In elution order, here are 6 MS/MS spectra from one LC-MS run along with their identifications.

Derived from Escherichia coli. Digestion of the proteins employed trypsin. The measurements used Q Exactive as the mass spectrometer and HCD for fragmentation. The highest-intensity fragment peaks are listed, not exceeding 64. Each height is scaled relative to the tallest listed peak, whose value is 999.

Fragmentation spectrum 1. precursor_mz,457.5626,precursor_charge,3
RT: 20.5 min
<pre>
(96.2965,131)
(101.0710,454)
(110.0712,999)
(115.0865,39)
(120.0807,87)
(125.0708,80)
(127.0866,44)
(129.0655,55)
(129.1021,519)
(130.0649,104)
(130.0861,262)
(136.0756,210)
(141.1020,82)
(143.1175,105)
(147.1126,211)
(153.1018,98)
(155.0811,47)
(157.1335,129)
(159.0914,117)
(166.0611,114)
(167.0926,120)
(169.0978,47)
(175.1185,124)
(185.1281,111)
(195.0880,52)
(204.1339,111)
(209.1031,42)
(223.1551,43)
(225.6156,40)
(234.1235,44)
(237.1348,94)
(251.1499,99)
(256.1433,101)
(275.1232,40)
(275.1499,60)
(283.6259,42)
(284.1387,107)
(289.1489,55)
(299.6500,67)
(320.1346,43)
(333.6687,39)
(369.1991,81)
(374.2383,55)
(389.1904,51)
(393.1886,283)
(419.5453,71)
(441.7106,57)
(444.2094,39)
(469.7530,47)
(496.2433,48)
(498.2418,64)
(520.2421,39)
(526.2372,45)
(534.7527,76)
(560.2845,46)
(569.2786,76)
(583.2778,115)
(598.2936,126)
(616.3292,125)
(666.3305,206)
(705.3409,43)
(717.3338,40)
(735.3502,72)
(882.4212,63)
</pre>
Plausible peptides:
#1 VHGPWQPAEGHR (0.99)
Mods: none
Molecular formula: C61H87N21O16
Matched intensity: 37%
Fragment matches: imm Q (101.0710), imm H (110.0712), imm W (159.0914), y1 (175.1185), b2 (237.1348), b5++ (289.1489), y6++ (333.6687), y3 (369.1991), y7-NH3++ (389.1904), b7-NH3++ (393.1886), y4 (498.2418), y5 (569.2786), y6 (666.3305), b6 (705.3409)

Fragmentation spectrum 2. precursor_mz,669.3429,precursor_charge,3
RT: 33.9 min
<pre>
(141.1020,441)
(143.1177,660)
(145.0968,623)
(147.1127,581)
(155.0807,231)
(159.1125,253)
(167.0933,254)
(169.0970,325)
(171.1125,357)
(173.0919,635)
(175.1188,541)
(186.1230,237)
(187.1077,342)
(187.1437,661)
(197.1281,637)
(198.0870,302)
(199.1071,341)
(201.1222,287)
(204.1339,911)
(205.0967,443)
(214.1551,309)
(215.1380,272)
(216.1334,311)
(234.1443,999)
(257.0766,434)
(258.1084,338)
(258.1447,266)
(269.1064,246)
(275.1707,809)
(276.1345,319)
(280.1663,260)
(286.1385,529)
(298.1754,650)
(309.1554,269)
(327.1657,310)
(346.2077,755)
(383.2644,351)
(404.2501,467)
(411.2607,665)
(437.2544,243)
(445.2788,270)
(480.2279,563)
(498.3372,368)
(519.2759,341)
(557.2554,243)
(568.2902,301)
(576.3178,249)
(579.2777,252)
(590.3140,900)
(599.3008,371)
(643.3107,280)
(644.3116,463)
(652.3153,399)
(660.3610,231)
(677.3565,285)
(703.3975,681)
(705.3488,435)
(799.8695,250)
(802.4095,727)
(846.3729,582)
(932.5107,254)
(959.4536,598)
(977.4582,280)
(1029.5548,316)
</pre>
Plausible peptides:
#1 VSLHMHQGSPTQIADAVSK (0.99)
Mods: none
Molecular formula: C85H140N26O28S
Matched intensity: 40%
Fragment matches: y1 (147.1127), a2 (159.1125), b2-H2O (169.0970), b2 (187.1077), y2-H2O (216.1334), y2 (234.1443), ADA internal (258.1084), AVS internal (258.1447), SPT internal (286.1385), PTQ-H2O internal (309.1554), PTQ internal (327.1657), y4 (404.2501), b4 (437.2544), b9-H2O++ (480.2279), y5 (519.2759), b5 (568.2902), b11-H2O++ (579.2777), y6 (590.3140), b12-H2O++ (643.3107), b12++ (652.3153), a6 (677.3565), y7 (703.3975), b6 (705.3488), y9 (932.5107), b9-H2O (959.4536), b9 (977.4582), y10 (1029.5548)

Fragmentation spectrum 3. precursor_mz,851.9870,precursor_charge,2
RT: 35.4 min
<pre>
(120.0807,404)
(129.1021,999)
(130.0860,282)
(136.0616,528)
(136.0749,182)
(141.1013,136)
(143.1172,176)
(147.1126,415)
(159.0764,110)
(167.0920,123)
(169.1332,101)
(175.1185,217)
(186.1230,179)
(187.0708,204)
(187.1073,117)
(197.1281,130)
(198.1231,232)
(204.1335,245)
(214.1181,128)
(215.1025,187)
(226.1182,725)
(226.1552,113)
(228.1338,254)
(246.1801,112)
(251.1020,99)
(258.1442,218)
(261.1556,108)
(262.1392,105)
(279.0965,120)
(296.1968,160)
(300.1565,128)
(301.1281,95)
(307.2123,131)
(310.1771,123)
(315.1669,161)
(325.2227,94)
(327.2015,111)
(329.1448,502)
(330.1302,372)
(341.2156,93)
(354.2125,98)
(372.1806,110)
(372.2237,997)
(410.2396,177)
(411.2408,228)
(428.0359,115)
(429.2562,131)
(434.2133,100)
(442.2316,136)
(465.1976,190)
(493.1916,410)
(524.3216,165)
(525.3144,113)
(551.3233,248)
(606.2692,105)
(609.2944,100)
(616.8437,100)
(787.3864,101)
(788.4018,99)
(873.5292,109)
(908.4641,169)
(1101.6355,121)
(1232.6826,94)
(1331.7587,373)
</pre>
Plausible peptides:
#1 KPVVLQAHLDMVPQK (0.99)
Mods: none
Molecular formula: C77H131N21O20S
Matched intensity: 34%
Fragment matches: y1-H2O (129.1021), y1-NH3 (130.0860), y1 (147.1126), b2 (226.1552), y2-NH3 (258.1442), PVV internal (296.1968), b3-H2O (307.2123), b3 (325.2227), VLQ internal (341.2156), y3-H2O (354.2125), y3 (372.2237), b10++ (551.3233), b11++ (616.8437), b8 (873.5292), b10 (1101.6355), b11 (1232.6826), b12 (1331.7587)

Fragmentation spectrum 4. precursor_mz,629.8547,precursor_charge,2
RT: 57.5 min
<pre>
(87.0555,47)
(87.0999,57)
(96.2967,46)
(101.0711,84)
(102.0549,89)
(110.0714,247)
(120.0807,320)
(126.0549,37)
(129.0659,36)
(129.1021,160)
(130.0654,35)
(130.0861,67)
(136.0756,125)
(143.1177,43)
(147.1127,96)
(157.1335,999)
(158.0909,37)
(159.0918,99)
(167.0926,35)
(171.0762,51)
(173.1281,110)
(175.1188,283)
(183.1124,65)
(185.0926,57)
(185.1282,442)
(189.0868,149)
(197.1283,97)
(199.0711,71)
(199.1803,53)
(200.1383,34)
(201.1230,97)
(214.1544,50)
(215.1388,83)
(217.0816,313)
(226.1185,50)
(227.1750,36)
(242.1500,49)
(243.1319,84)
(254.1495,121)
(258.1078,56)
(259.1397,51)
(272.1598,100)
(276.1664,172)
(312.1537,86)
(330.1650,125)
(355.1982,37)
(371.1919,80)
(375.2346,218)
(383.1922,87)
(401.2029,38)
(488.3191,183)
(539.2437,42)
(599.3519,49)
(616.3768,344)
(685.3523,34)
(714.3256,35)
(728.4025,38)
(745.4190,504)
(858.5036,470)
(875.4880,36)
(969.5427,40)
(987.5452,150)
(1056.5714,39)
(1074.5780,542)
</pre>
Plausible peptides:
#1 ALSELEQIVTR (0.99)
Mods: none
Molecular formula: C54H95N15O19
Matched intensity: 76%
Fragment matches: imm Q (101.0711), imm E (102.0549), a2 (157.1335), y1-NH3 (158.0909), LS-CO internal (173.1281), y1 (175.1188), LS-H2O internal (183.1124), b2 (185.1282), SE-CO internal (189.0868), SE-H2O internal (199.0711), LS internal (201.1230), QI-CO internal (214.1544), EL-CO internal (215.1388), SE internal (217.0816), QI internal (242.1500), EL internal (243.1319), b3-H2O (254.1495), EQ internal (258.1078), y2-NH3 (259.1397), b3 (272.1598), y2 (276.1664), LSE-H2O internal (312.1537), LSE internal (330.1650), LEQ internal (371.1919), y3 (375.2346), b4-H2O (383.1922), b4 (401.2029), y4 (488.3191), y5-NH3 (599.3519), y5 (616.3768), y6 (745.4190), y7 (858.5036), y8-H2O (969.5427), y8 (987.5452), y9-H2O (1056.5714), y9 (1074.5780)

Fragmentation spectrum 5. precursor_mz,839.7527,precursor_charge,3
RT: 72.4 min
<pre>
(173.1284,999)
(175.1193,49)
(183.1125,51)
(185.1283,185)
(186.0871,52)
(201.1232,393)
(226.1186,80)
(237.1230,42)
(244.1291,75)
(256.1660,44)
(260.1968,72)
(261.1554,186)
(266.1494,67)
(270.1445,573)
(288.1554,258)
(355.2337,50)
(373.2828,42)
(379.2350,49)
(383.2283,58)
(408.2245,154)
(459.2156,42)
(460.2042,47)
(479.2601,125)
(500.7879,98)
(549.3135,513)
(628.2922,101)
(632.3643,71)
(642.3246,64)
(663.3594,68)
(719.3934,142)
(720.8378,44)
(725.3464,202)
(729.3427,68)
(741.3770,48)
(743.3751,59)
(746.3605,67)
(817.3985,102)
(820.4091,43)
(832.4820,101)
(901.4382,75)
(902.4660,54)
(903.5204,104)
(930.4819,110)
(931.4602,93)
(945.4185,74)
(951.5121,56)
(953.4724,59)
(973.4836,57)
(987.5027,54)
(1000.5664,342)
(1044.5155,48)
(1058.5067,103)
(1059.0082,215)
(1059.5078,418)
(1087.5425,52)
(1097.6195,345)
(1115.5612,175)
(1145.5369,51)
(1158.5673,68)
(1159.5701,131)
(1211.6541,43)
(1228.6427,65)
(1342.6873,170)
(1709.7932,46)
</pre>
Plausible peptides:
#1 SISIPDQDRFWLSAGTTYAFNK (0.99)
Mods: none
Molecular formula: C115H169N29O35
Matched intensity: 46%
Fragment matches: a2 (173.1284), b2-H2O (183.1125), b2 (201.1232), y2-NH3 (244.1291), y2 (261.1554), b3-H2O (270.1445), b3 (288.1554), b4-H2O (383.2283), y3 (408.2245), y4 (479.2601), y5 (642.3246), b7 (741.3770), y6 (743.3751), y8 (901.4382), y18++ (1059.0082), y10 (1059.5078), b10 (1159.5701)

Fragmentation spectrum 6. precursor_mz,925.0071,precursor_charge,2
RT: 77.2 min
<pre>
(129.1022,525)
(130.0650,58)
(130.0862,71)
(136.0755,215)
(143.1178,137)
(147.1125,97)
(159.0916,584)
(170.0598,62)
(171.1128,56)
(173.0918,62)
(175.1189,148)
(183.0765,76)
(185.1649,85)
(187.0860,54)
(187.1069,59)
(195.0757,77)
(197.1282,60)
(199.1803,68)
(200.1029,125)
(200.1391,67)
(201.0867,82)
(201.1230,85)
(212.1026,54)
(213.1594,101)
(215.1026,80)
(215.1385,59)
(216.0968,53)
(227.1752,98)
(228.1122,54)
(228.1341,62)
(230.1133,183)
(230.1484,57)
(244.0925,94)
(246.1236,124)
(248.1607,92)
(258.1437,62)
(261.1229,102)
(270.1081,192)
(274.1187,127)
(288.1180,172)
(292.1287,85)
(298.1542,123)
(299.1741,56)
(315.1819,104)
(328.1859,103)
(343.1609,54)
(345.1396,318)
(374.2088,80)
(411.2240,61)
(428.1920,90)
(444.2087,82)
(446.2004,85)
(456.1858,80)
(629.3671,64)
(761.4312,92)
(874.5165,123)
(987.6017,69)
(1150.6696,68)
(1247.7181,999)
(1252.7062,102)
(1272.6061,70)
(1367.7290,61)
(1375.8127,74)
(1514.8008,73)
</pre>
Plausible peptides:
#1 EASWKPYIIAAMILSR (0.99)
Mods: none
Molecular formula: C86H137N21O22S
Matched intensity: 41%
Fragment matches: imm Y (136.0755), imm W (159.0916), a2 (173.0918), y1 (175.1189), b2-H2O (183.0765), b2 (201.0867), b3-H2O (270.1081), b3 (288.1180), PYI internal (374.2088), b4-H2O (456.1858), PYIIAA internal (629.3671), y7 (761.4312), y8 (874.5165), y9 (987.6017), y10 (1150.6696), y11 (1247.7181), y12 (1375.8127)